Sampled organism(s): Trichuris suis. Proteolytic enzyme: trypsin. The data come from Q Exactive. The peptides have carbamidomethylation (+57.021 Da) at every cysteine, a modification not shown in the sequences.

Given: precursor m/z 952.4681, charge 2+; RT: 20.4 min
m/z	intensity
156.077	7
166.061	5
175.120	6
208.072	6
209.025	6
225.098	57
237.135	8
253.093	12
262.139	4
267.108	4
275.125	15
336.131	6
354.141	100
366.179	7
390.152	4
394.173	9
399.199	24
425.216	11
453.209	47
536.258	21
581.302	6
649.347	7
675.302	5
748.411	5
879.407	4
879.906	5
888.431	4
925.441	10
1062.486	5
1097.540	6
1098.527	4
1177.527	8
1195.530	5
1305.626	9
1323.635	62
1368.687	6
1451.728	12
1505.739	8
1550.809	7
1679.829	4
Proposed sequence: SHEVKPEGYEVIHHDK
P(correct): 99%
PTMs: none | Monoisotopic mass: 1902.9224 Da | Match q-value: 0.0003 | Protein: protein-serine/threonine phosphatase (M513_10499, A0A085MYE7) | Location: 411-426 | Organism: Trichuris suis
Peak assignments: 225.098 b2; 253.093 internal HD; 262.139 y2; 267.108 internal HE; 275.125 internal HH; 336.131 b3-H2O; 354.141 b3; 366.179 internal HEV; 390.152 internal HHD; 399.199 y3; 425.216 a4; 453.209 b4; 536.258 y4; 581.302 b5; 649.347 y5; 675.302 internal PEGYEV; 748.411 y6; 879.407 b15++; 879.906 b15++ isotope; 1097.540 y9; 1305.626 y11-H2O; 1323.635 y11; 1368.687 b12; 1451.728 y12; 1505.739 b13; 1550.809 y13; 1679.829 y14